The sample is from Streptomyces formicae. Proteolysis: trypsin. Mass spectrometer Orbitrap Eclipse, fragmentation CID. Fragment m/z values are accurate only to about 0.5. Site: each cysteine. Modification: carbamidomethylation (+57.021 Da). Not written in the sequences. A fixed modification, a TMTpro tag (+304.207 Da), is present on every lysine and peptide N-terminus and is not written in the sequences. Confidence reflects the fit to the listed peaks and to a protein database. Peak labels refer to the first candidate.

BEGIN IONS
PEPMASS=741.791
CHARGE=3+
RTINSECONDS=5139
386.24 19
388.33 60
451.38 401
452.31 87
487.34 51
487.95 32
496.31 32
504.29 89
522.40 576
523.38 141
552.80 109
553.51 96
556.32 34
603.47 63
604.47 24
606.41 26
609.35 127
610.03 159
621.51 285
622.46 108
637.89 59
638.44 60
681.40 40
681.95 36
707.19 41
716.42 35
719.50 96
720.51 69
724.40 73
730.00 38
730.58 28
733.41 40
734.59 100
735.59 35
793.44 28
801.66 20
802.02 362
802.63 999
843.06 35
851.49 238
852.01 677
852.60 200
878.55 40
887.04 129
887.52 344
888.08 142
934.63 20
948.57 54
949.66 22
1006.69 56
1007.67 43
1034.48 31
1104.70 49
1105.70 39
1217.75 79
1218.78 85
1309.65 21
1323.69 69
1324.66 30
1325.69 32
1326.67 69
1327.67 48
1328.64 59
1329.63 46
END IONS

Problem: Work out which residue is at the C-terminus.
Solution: K (lysine).

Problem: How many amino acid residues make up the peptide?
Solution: It has 17 residues.

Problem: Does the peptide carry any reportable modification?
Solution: No, none to report.

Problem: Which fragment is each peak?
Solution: 451.38 y1, 452.31 y1 13C, 487.34 b8-H2O(2+), 496.31 b8(2+), 504.29 y2-H2O or y7(2+), 522.40 y2, 523.38 y2 13C, 552.80 b9(2+), 603.47 y3-H2O, 606.41 b3, 609.35 b10(2+), 621.51 y3, 622.46 y3 13C, 637.89 b11(2+), 681.40 b12(2+), 719.50 b4, 724.40 y12(2+), 734.59 y4, 735.59 y4 13C, 802.02 b14(2+), 851.49 b15(2+), 887.52 b16(2+), 934.63 b7, 1006.69 y7, 1007.67 y7 13C, 1104.70 b9, 1105.70 b9 13C, 1217.75 b10

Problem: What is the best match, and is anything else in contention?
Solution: TTVIGGTGLIGSQLVAK, 0.99

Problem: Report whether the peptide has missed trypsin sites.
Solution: Zero.